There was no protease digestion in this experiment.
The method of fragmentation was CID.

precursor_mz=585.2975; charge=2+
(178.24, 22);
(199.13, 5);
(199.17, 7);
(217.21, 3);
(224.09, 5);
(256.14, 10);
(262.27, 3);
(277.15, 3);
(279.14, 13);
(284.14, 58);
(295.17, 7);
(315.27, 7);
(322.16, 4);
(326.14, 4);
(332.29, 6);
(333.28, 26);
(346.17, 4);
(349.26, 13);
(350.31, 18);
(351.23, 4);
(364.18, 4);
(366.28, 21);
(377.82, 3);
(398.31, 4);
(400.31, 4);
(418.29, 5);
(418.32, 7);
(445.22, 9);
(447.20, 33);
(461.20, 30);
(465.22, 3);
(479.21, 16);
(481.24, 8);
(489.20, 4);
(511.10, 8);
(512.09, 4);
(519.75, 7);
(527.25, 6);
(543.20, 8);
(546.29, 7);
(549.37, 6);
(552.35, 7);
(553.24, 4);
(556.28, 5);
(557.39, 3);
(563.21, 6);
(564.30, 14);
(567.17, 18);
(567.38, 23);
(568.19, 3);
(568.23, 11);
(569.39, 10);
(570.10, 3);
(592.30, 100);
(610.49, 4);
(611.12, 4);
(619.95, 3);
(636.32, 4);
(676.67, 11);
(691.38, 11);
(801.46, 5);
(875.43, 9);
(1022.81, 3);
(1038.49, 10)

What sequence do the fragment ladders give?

In neutral form, the 2+ precursor at m/z 585.2975 has a mass of 1168.580 Da.

The y series goes from the C-terminus, and its starting value is water plus a proton (19.018):
y2 295.17: +276.15 = a gap (could be L/I + Y, in either order)
y3 481.24: +186.07 = W
y5 691.38: +210.14 = a gap (could be L/I + P, in either order)
From: last y ion; to: whole peptide (MH+); difference: 478.21 = residues not identified by this step

With a proton (1.007) as the starting point, the b ladder from the N-terminus reads:
b 364.18: +363.17 = residues not identified by this step
b 479.21: +115.03 = D
b 592.30: +113.09 = L/I
b 875.43: +283.13 = a gap (could be P + W, in either order)
b 1038.49: +163.06 = Y
Gap from the last b ion to MH+ - H2O: 113.09 = L/I

Across the two ladders, b 592.30 to the complement of y 481.24: 97.06 = P

So far the sequence reads <gap 363.17>DLPWYL, with masses in place of the unread parts. I and L are not distinguished.

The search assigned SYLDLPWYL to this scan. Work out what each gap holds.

- SYL: calculated 363.179, observed 363.17
Calculated mass 1168.580 Da; observed 1168.580 Da.

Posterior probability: 0.99
Fragment matches: b5 592.30, internal PWY 447.20, b4-H2O 461.20, b4 479.21, a5 564.30, y5 691.38, b8 1038.49, b7 875.43, y3 481.24, y2 295.17, b3-H2O 346.17, b3 364.18